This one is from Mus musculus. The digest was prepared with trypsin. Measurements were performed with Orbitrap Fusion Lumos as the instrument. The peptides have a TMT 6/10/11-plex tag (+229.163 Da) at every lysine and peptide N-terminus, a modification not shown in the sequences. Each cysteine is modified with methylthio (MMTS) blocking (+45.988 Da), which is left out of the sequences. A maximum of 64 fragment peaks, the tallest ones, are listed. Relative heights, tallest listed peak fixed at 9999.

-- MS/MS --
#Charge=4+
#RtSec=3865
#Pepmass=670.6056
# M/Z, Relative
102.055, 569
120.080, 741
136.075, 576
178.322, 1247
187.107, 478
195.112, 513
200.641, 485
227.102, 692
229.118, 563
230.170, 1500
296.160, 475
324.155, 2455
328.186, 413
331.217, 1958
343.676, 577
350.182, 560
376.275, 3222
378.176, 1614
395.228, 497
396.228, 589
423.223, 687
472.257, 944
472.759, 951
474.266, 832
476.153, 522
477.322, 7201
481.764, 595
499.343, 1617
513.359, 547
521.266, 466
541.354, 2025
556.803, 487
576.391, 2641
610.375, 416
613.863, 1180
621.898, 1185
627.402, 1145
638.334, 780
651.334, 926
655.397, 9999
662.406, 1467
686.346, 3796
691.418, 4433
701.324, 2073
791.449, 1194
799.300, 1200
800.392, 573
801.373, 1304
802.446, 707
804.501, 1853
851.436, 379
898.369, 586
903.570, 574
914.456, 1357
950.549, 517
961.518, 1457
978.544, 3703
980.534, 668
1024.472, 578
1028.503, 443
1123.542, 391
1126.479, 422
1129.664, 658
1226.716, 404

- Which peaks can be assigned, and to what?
  y(1) +K at 376.275; y(2) +T at 477.322; y(3) +V at 576.391; y(4) +D at 691.418; y(5) +L at 804.501; y(6) +V at 903.570; y(8) +PE at 1129.664; y(9) +P at 1226.716; y(9)²⁺ at 613.863; y(13)²⁺ at 851.436; b(1) +T at 331.217; b(3) +PL at 541.354; b(4) +N at 655.397; b(7) +PPE at 978.544; y(13)-H3PO4²⁺ at 802.446; b(7)-NH3 at 961.518; a(3) at 513.359; a(4) at 627.402; a(7) at 950.549; internal-PP at 195.112; internal-PE at 227.102; internal-EV at 229.118; internal-PPE at 324.155; internal-VLD at 328.186; internal-PPEV at 423.223; internal-PPS(+79.97)N at 476.153; internal-PPEVLD at 651.334; E immonium at 102.055; intact tag at 230.170

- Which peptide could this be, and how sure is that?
  TPLNPPEPPS(+79.97)NPPEVLDVTK
Est. probability: 0.99

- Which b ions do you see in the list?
  b1, b3, b4 and b7.